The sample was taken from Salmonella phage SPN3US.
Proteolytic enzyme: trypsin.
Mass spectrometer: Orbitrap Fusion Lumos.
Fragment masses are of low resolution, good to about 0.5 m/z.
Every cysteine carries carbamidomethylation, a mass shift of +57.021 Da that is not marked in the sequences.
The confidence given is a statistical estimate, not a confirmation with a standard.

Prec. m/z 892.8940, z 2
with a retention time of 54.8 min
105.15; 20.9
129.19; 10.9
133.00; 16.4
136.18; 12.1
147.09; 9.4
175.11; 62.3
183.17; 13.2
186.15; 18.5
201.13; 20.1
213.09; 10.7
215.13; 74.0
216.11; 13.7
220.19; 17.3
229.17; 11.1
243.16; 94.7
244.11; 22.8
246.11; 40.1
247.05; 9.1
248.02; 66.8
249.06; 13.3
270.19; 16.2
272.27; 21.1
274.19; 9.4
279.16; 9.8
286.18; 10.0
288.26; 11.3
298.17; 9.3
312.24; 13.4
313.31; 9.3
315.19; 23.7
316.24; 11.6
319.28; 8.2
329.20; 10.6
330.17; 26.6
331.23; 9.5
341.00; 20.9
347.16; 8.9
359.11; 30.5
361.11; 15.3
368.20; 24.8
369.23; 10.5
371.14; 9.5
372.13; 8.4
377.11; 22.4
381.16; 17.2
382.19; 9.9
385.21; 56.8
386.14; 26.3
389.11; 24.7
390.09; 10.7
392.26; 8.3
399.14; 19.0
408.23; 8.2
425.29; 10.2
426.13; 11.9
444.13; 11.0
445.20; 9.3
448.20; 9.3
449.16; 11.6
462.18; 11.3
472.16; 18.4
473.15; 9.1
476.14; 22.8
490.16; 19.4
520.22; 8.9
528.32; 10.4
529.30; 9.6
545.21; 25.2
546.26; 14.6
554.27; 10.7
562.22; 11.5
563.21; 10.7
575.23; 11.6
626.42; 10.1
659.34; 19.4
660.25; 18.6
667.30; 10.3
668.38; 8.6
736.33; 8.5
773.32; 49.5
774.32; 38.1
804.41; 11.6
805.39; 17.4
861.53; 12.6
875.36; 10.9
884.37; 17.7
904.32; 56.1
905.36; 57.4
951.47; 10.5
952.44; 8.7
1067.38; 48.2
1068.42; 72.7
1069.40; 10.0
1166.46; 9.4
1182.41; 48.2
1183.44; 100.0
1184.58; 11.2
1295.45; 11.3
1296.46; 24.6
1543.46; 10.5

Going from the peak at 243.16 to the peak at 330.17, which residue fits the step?
Taking the difference yields 87.01, in agreement with serine (S), residue mass 87.03.

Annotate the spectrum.
175.11 = y1 | 215.13 = a2 | 243.16 = b2 | 270.19 = y2-18 | 288.26 = y2 | 330.17 = b3 | 368.20 = y3-17 | 385.21 = y3 | 462.18 = a4 | 472.16 = b4-18 | 490.16 = b4 | 545.21 = y4 | 575.23 = a5 | 659.34 = y5 | 773.32 = y6 | 904.32 = y7 | 1067.38 = y8 | 1182.41 = y9 | 1295.45 = y10

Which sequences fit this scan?
IESCIDYMNNCPIR
How sure: 99%

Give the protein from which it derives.
Putative transcriptional regulator (SPN3US_0101, G5DEJ4), residues 91 to 104.